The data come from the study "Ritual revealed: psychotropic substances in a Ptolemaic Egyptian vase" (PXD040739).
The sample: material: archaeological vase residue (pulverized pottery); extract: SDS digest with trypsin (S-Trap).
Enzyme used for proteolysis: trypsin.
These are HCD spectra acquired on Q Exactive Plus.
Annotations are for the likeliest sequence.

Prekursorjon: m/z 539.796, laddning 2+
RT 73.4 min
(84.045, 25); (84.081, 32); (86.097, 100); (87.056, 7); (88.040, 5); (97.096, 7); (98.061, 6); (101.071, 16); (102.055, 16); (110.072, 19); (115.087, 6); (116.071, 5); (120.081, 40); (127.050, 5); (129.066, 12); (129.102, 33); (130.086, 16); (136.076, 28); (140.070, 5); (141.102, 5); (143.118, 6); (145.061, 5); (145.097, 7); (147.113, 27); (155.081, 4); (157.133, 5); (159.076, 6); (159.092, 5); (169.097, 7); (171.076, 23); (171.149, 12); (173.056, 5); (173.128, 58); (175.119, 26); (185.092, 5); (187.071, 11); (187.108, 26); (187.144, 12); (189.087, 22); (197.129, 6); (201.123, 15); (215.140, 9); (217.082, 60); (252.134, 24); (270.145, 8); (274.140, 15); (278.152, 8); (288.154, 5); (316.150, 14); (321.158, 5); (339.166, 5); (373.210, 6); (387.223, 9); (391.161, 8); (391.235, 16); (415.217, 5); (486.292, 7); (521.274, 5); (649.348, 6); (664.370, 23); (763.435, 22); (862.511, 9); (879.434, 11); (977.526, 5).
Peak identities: 147.11 is y_1 +K, 278.15 is y_2 +M, 391.24 is y_3 +I, 664.37 is y_5 +SK(+58.01), 763.44 is y_6 +V, 862.51 is y_7 +V, 977.53 is y_8 +D, 217.08 is b_2 +TD, 316.15 is b_3 +V, 415.22 is b_4 +V, 129.10 is y_1-H2O, 130.09 is y_1-NH3, 189.09 is a_2, 288.15 is a_3, 387.22 is a_4, 373.21 is internal VSK(+58.01), 486.29 is internal VSK(+58.01)I, 84.08 is imm(K-NH3), 86.10 is imm(L/I), 88.04 is imm(D)
Rank 1: TDVVSK(+58.01)IMK 75%; alternatively another sequence or form 25%
Observed mass: 1077.577 Da